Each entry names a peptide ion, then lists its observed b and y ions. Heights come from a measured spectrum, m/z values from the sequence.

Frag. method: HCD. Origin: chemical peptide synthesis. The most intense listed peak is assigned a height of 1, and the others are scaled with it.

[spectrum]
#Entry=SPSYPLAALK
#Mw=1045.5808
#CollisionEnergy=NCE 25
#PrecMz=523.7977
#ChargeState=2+
147.113  0.091 <y1>
185.092  0.477 <b2>
260.197  0.047 <y2>
272.124  0.163 <b3>
306.708  0.160 <y6^2+>
331.234  0.033 <y3>
388.239  0.015 <y7^2+>
402.271  0.034 <y4>
431.755  0.032 <y8^2+>
435.187  0.160 <b4>
480.282  0.850 <y9^2+>
612.408  1.000 <y6>
645.324  0.009 <b6>
716.361  0.018 <b7>
775.471  0.197 <y7>
787.398  0.028 <b8>
862.503  0.551 <y8>
900.483  0.021 <b9>
959.556  0.019 <y9>

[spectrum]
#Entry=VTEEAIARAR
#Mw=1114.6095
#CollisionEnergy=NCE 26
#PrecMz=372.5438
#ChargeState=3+
175.119  0.021 <y1>
201.123  0.041 <b2>
201.632  0.001 <y3^2+>
237.151  0.006 <y4^2+>
246.156  0.007 <y2>
293.693  0.009 <y5^2+>
329.211  0.078 <y6^2+>
393.733  0.143 <y7^2+>
402.257  0.001 <y3>
458.254  0.566 <y8^2+>
473.294  0.014 <y4>
508.778  1.000 <y9^2+>
586.378  0.007 <y5>
657.415  0.010 <y6>
786.458  0.007 <y7>

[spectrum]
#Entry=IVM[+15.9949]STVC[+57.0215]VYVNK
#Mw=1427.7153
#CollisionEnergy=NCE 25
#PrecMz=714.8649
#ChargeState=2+
147.113  0.213 <y1>
213.160  0.454 <b2>
261.156  0.540 <y2>
360.195  0.494 <b3>
523.287  0.455 <y4>
548.275  0.183 <b5>
608.789  0.775 <y10^2+>
622.356  0.458 <y5>
658.323  0.262 <y11^2+>
782.387  0.658 <y6>
881.455  0.685 <y7>
982.503  0.286 <y8>
1069.535  1.000 <y9>
1216.570  0.620 <y10>

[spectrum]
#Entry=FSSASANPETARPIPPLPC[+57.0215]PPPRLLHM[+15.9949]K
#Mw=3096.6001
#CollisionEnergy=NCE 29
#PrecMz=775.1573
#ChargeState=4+
147.113  0.091 <y1>
235.108  0.546 <b2>
294.148  0.184 <y2>
322.140  0.114 <b3>
393.177  0.063 <b4>
480.209  0.037 <b5>
551.246  0.029 <b6>
552.821  0.604 <y9^2+>
556.974  0.102 <y14^3+>
681.363  1.000 <y11^2+>
736.415  0.118 <y19^3+>
811.780  0.745 <y21^3+>
834.957  0.466 <y14^2+>
849.794  0.307 <y22^3+>
873.473  0.236 <y23^3+>
902.484  0.441 <y24^3+>
926.163  0.131 <y25^3+>
955.174  0.305 <y26^3+>
984.185  0.125 <y27^3+>
984.505  0.273 <b27^3+>
1007.582  0.131 <y8>
1104.635  0.366 <y9>
1217.167  0.199 <y21^2+>
1264.665  0.076 <y10>
1361.718  0.235 <y11>

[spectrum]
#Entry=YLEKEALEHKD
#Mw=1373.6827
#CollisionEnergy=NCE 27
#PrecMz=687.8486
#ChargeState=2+
262.140  0.252 <y2>
277.155  0.195 <b2>
399.199  0.219 <y3>
406.197  0.086 <b3>
485.254  0.028 <y8^2+>
528.241  0.058 <y4>
534.292  0.045 <b4>
549.775  0.229 <y9^2+>
557.282  0.045 <b9^2+>
606.317  0.167 <y10^2+>
621.330  1.000 <b10^2+>
641.325  0.071 <y5>
663.335  0.046 <b5>
712.362  0.095 <y6>
734.372  0.062 <b6>
841.405  0.131 <y7>
847.456  0.064 <b7>
969.500  0.104 <y8>
976.499  0.093 <b8>
1098.543  0.181 <y9>
1113.557  0.175 <b9>

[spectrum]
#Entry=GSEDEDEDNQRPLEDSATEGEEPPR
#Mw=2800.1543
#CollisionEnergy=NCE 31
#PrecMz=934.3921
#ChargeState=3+
145.061  0.143 <b2>
369.224  0.880 <y3>
389.130  0.150 <b4>
498.267  0.376 <y4>
684.331  0.646 <y6>
763.852  0.157 <y14^2+>
813.374  0.401 <y7>
841.903  0.492 <y15^2+>
905.932  0.187 <y16^2+>
914.421  0.499 <y8>
962.953  0.576 <y17^2+>
985.458  0.277 <y9>
1020.467  0.741 <y18^2+>
1072.491  0.332 <y10>
1084.988  0.520 <y19^2+>
1142.502  1.000 <y20^2+>
1187.517  0.211 <y11>
1207.023  0.399 <y21^2+>
1264.536  0.589 <y22^2+>
1275.472  0.174 <b11>
1316.560  0.168 <y12>
1526.697  0.192 <y14>

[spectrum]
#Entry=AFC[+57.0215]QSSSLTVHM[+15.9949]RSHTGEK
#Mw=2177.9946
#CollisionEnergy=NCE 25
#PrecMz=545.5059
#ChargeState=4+
147.113  0.020 <y1>
219.113  0.164 <b2>
379.143  0.059 <b3>
507.202  0.011 <b4>
529.263  0.057 <y14^3+>
549.759  0.044 <y9^2+>
558.274  0.158 <y15^3+>
599.293  0.046 <y10^2+>
600.960  0.092 <y16^3+>
649.817  0.085 <y11^2+>
654.304  1.000 <y17^3+>
703.326  0.075 <y18^3+>
706.359  0.056 <y12^2+>
749.875  0.056 <y13^2+>
793.391  0.048 <y14^2+>
836.907  0.125 <y15^2+>